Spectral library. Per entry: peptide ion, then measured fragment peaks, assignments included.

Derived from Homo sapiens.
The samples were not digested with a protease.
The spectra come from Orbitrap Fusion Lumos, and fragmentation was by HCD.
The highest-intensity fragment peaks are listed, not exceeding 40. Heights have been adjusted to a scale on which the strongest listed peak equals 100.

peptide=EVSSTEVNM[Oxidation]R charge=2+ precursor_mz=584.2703
110.071 23
112.051 21
127.087 51
129.102 59
130.050 24
136.062 24
145.097 22
147.076 18
155.082 34
159.076 19
173.092 24
178.217 54
183.112 29
187.108 33
201.124 84 a2
229.118 27 b2
387.560 18
403.753 30
436.198 39 y3
452.547 18
516.575 19
519.208 19
535.266 39 y4
542.262 20
560.261 18
566.328 22
575.796 33
625.998 32
646.348 19
646.849 22
664.311 25 y5
697.324 26
753.858 40
765.357 34 y6
782.879 25
804.411 27
816.370 21
852.390 32 y7
875.424 65 y8-CH4SO
939.424 100 y8
How sure: near certain, 99%

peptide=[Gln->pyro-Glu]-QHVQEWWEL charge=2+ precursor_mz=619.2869
120.081 26
126.091 9
130.065 38
132.102 30 y1
133.086 23
136.062 10
136.076 10
155.070 9
159.092 51 imm W
166.086 12
173.426 10
178.221 16
183.149 13
184.073 12
187.086 9
197.128 15
211.144 12
216.898 9
243.134 58 y2-H2O
249.098 18 b2
299.032 16
302.310 9
316.128 12 EW internal
317.045 13
342.055 11
348.167 23 b3
361.032 10
373.074 28
417.063 58
419.696 11
476.226 38 b4
483.647 18
605.266 100 b5
663.710 12
747.360 12
763.355 22 a6
791.347 64 b6
804.378 21
848.373 15
977.413 26
How sure: near certain, 99%

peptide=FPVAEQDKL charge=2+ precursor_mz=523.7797
110.071 14
120.081 61 imm F
129.102 40
132.102 25 y1
136.076 48
150.573 12
166.087 15
169.134 19
173.128 69
182.081 18
197.128 16
201.123 27
217.134 22 a2
226.118 12
229.119 12
243.134 14
245.129 22 b2
249.123 12
277.118 34
316.150 15
319.140 29
386.140 51
388.135 12
414.135 35
416.130 15
420.190 14
449.701 12
450.245 73 y8++
450.740 24
569.343 21
586.260 17
632.336 100
661.331 15
703.362 44 y6
715.304 19
732.367 13
786.335 15
802.431 42 y7
847.394 67
899.484 22 y8
How sure: near certain, 99%

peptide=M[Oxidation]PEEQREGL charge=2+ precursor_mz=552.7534
110.071 24
127.087 6
129.102 18
132.102 7 y1
136.076 6
173.128 55
181.097 10 b2-CH4SO
201.123 14
245.096 7 b2
319.140 32
354.157 8
372.166 16
401.677 15
437.196 17
474.267 12 y4
479.235 29 y8++
484.226 8
485.235 7
491.244 7
511.285 10
511.748 9
520.754 100 precursor-CH4SO++
535.233 12
543.284 16
543.744 19 precursor-H2O++
562.284 16
602.327 17 y5
613.331 8
675.365 9
713.359 7 y6-H2O
731.368 31 y6
842.400 11 y7-H2O
860.411 38 y7
864.349 6
870.395 7
904.438 30
949.447 14
957.462 37 y8
966.522 6
968.466 7
How sure: near certain, 99%

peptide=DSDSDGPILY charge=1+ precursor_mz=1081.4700
155.082 38
183.149 100
203.066 27 b2
211.144 56
240.171 33
268.165 67 GPI internal
270.108 25 DGP internal
295.165 34 y2
300.083 26
318.093 20 b3
324.228 26 PIL internal
326.171 21
339.130 18
353.254 19
355.197 31
381.251 20 GPIL internal
383.193 32 DGPI internal
386.156 18
424.219 19
452.214 19
470.225 29
484.132 21
502.142 34 b5-H2O
505.302 23 y4
559.163 36 b6-H2O
567.242 19
577.174 38 b6
585.252 27
638.208 19
645.236 31
656.214 31 b7-H2O
674.227 34 b7
723.296 21
741.306 32
751.290 21
759.319 21 a8
769.301 44 b8-H2O
787.311 44 b8
966.526 35
968.469 34
How sure: near certain, 99%